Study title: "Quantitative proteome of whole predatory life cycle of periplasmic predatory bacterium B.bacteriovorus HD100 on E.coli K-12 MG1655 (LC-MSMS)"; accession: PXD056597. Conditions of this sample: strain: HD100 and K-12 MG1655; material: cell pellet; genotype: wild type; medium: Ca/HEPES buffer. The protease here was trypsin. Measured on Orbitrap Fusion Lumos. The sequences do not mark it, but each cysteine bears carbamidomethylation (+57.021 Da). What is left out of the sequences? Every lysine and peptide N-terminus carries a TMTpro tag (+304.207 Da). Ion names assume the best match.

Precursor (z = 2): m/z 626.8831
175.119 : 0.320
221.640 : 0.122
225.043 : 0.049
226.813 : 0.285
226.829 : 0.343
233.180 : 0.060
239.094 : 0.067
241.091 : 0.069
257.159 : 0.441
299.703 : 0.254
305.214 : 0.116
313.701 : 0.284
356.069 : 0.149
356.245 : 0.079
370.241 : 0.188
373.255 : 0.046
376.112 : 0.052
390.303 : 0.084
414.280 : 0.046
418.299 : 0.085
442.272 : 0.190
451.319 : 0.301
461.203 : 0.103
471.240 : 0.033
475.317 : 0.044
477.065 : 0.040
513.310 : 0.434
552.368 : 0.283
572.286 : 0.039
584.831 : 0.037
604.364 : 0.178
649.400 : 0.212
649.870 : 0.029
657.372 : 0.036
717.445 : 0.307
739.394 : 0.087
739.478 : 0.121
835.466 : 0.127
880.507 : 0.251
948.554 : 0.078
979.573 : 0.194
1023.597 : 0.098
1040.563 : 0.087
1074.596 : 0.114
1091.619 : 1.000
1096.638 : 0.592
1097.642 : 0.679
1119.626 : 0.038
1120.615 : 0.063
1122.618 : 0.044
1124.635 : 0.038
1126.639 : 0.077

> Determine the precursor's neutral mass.
The value is 1251.752 Da, the product of (m/z − 1.00728) and 2.

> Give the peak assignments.
175.119 [y1], 373.255 [y3], 649.400 [y5], 835.466 [y7], 418.299 [b1], 475.317 [b2], 604.364 [b3], 717.445 [b4], 880.507 [b5], 979.573 [b6], 257.159 [y2-NH3], 390.303 [a1], 305.214 [cleaved tag]

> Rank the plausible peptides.
LGEIYVVR
Confidence: 99%